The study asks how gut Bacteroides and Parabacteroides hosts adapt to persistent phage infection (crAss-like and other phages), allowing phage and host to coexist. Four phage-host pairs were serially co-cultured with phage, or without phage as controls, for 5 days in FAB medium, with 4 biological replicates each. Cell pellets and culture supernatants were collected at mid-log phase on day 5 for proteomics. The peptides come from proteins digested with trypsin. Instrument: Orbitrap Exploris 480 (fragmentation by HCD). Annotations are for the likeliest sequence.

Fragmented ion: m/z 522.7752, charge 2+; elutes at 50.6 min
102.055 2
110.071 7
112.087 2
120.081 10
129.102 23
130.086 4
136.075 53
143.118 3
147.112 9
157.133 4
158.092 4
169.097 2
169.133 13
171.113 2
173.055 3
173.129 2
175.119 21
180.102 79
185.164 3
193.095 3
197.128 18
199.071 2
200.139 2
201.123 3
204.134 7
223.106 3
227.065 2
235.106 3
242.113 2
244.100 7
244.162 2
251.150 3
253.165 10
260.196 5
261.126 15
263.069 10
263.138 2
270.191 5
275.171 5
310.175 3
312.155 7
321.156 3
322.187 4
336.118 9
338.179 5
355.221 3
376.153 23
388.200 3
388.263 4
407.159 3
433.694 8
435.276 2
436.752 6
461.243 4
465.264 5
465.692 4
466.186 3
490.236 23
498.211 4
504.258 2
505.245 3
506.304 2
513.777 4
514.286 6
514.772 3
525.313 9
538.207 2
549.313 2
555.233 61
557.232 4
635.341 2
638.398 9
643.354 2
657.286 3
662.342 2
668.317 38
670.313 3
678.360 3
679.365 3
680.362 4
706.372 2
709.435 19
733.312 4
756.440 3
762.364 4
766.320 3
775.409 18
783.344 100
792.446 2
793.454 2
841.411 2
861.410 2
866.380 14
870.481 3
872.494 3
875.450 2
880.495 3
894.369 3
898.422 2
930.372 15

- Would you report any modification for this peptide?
  The answer is no.

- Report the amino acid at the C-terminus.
  The residue is lysine (K).

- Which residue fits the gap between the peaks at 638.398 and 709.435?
  A difference of 71.037 is observed; it matches alanine (A), residue mass 71.037.

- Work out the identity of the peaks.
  {"imm H": 110.07, "y1-18": 129.10, "y1-17": 130.09, "imm Y": 136.08, "y1": 147.11, "b2": 173.06, "y2": 204.13, "y3": 275.17, "b3": 336.12, "y7^2": 355.22, "b4": 407.16, "y8^2": 436.75, "y9^2": 465.26, "p-18^2": 513.78, "y5": 525.31, "y6": 638.40, "y7": 709.44, "b8": 841.41, "y8": 872.49}

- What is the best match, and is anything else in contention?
  DGYALHLAGK
Posterior probability: 99%
Apparently also in the isolation window: LM[Oxidation]DIGC[Carbamidomethyl]YR, 2+, precursor 522.23. Ions: y1 175.12, b2 261.13, y2 338.18, b3 376.15, y3 498.21, y4 555.23, y5 668.32, y6 783.34, y7 930.37